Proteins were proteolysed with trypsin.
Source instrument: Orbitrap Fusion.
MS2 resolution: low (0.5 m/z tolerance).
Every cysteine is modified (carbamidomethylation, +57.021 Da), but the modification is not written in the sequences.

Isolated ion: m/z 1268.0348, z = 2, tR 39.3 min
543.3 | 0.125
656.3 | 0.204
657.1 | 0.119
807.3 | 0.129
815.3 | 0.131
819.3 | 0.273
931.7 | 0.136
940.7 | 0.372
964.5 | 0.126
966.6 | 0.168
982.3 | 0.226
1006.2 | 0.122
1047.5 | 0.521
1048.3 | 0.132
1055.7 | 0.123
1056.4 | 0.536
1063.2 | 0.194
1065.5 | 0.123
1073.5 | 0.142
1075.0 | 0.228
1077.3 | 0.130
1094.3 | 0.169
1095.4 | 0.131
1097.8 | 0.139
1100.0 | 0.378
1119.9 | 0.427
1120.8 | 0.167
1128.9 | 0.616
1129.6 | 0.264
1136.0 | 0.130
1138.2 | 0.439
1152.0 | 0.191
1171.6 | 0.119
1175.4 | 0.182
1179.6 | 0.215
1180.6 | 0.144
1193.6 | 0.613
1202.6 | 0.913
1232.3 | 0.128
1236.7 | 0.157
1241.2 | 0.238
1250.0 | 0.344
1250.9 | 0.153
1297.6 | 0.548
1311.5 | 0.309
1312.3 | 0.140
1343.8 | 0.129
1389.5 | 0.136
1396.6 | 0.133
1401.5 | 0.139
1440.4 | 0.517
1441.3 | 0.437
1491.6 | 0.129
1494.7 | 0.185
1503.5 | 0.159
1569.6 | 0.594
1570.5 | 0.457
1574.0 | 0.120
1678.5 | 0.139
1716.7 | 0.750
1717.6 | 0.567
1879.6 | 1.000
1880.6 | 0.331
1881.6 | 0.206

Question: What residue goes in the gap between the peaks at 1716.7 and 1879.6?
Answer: It works out to 162.9, which fits tyrosine (Y) (residue mass 163.1).

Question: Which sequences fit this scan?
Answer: YALDESTREDMEEFYMTYEL - 99%

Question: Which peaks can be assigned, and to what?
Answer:
656.3,y5+
819.3,y6+
1056.4,b17++
1065.5,b9+
1077.3,y8-H2O+
1095.4,y8+
1138.2,b18++
1202.6,b19++
1311.5,b11+
1569.6,b13+
1570.5,b13+ 13C
1716.7,b14+
1717.6,b14+ 13C
1879.6,b15+
1880.6,b15+ 13C

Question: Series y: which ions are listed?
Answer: y5, y6 and y8.

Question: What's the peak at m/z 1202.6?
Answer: m/z 1202.6, ion b19++, the first 19 residues (YALDESTREDMEEFYMTYE), charge 2+.